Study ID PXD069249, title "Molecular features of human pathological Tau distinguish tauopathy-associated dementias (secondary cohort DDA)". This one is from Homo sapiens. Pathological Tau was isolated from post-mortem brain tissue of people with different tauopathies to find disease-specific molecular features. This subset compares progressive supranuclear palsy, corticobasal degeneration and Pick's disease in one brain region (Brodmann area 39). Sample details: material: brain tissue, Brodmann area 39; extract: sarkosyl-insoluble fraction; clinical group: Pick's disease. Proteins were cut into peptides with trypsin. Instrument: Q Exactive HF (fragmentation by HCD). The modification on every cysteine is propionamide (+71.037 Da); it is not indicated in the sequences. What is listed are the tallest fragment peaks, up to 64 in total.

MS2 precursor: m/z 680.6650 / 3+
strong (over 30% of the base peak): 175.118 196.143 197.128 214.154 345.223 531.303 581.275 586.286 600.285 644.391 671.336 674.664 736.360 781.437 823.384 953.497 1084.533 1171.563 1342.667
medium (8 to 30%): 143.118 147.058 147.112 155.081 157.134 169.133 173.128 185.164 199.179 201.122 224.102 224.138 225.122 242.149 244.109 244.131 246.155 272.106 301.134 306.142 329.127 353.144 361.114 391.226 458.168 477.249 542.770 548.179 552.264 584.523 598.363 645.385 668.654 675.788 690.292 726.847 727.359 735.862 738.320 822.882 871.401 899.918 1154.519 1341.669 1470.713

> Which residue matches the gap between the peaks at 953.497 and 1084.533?
Measured gap 131.036 versus residue mass 131.040: a match to methionine (M).

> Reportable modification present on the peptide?
Nope.

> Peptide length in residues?
18 amino acid residues.

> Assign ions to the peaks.
175.118 is y1; 246.155 is y2; 345.223 is y3; 531.303 is y4; 644.391 is y5; 781.437 is y6; 391.226 is y6²⁺; 953.497 is y8; 477.249 is y8²⁺; 1084.533 is y9; 542.770 is y9²⁺; 1171.563 is y10; 586.286 is y10²⁺; 1341.669 is y12; 671.336 is y12²⁺; 1470.713 is y13; 735.862 is y13²⁺; 822.882 is y14²⁺; 871.401 is y15²⁺; 581.275 is y15³⁺; 899.918 is y16²⁺; 600.285 is y16³⁺; 242.149 is b2; 726.847 is y13-H2O²⁺; 224.138 is b2-H2O; 225.122 is b2-NH3; 552.264 is b5-H2O; 738.320 is b7-H2O; 690.292 is b13-NH3²⁺; 214.154 is a2; 674.664 is precursor-H2O³⁺; 155.081 is int GP; 173.128 is int IS-CO; 201.122 is int IS; 244.109 is int PC-CO; 272.106 is int PC; 329.127 is int GPC; 361.114 is int CEG; 458.168 is int GPCE; 736.360 is y13²⁺ iso1; 1342.667 is y12 iso1

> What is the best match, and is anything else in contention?
* QIGPCEGISMGDHLWVAR (near certain, 99%)